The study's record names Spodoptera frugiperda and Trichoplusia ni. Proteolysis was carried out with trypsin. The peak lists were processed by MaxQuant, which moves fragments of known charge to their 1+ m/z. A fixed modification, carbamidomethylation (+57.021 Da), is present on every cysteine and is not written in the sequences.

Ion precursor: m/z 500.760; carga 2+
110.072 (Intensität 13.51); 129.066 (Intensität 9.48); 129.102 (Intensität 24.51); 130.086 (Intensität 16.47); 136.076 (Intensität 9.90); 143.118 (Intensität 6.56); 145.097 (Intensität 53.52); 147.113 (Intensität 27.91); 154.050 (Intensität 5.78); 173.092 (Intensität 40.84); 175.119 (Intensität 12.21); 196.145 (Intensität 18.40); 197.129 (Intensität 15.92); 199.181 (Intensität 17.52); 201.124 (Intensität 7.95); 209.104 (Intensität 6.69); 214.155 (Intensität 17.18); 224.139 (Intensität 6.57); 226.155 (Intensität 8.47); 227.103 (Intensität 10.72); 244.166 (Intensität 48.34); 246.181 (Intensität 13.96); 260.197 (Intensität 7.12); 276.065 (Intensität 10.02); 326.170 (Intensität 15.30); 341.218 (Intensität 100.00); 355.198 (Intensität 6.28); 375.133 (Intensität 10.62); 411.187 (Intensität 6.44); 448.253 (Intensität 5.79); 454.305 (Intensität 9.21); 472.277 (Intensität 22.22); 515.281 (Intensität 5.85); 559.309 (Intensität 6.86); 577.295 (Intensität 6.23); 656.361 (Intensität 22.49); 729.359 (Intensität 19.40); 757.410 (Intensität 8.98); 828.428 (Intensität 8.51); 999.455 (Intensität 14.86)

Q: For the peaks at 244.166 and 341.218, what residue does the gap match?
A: Gap 97.052: proline (P), residue mass 97.053.

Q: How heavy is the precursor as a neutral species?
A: The value is 999.505 Da, the product of (m/z − 1.00728) and 2.

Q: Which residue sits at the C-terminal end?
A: Lysine (K)

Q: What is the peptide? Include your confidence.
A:
#1 TAVCDIPPK | 99%

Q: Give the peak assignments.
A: y1-H2O 129.102, y1-NH3 130.086, a2 145.097, y1 147.113, b2 173.092, y2-H2O 226.155, y2 244.166, internal-CD 276.065, internal-DIP 326.170, y3 341.218, internal-VCD 375.133, y4 454.305, y6 729.359, y7 828.428

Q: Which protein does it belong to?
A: Tubulin beta chain (LOC118277206, A0A9R0DFV7, Spodoptera frugiperda), residues 357 to 365 (shared; other genes: 3).

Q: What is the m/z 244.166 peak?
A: The annotation at m/z 244.166 is y2, which stands for the last 2 residues (PK), charge 1+.

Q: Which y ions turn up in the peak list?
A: y1, y2, y3, y4, y6 and y7.